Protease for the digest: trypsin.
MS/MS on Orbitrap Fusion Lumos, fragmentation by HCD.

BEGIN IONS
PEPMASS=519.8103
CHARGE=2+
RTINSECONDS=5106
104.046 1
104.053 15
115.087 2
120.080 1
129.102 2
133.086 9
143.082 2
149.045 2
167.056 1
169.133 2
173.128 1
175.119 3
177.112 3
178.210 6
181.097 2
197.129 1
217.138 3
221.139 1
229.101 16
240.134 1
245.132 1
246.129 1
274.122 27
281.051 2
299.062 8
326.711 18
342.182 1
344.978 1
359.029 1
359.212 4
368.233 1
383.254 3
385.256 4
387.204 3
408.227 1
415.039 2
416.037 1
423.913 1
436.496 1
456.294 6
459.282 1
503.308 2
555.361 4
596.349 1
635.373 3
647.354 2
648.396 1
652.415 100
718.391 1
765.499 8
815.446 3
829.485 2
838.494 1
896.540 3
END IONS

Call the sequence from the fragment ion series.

Charge 2+ and m/z 519.8103 put the neutral mass of the precursor at 1037.606 Da.

y series, read from the C-terminus, beginning at water plus a proton (19.018):
y1 175.119: +156.101 = R
y3 385.256: +210.137 = perhaps L/I + P (order unknown)
y4 456.294: +71.038 = A
y5 555.361: +99.067 = V
y6 652.415: +97.054 = P
y7 765.499: +113.084 = L/I
y8 896.540: +131.041 = M
From the final y ion to the full peptide (MH+): 142.07 = tentatively A + A

The b series goes from the N-terminus, and its starting value is a proton (1.007):
b2 143.082: +142.075 = tentatively A + A
b3 274.122: +131.040 = M
b4 387.204: +113.082 = L/I

What the steps support is <gap 142.075>MLPVA<gap 210.137>R; they leave the rest open. L stands for leucine or isoleucine, which have the same mass.

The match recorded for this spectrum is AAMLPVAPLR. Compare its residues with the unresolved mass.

142.075 Da is AA, whose residues add up to 142.074.
210.137 Da is PL, whose residues add up to 210.137.
Total: 1037.606 Da calculated, 1037.606 Da from the precursor.

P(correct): 0.99
Peak labels: immonium M 104.053, a2 115.087, b2 143.082, internal PV-CO 169.133, y1 175.119, internal PV 197.129, internal ML-CO 217.138, internal ML 245.132, a3 246.129, b3 274.122, y6(2+) 326.711, internal MLP 342.182, a4 359.212, y3-NH3 368.233, y7(2+) 383.254, y3 385.256, b4 387.204, y4 456.294, y5 555.361, y6 652.415, y7 765.499, y8 896.540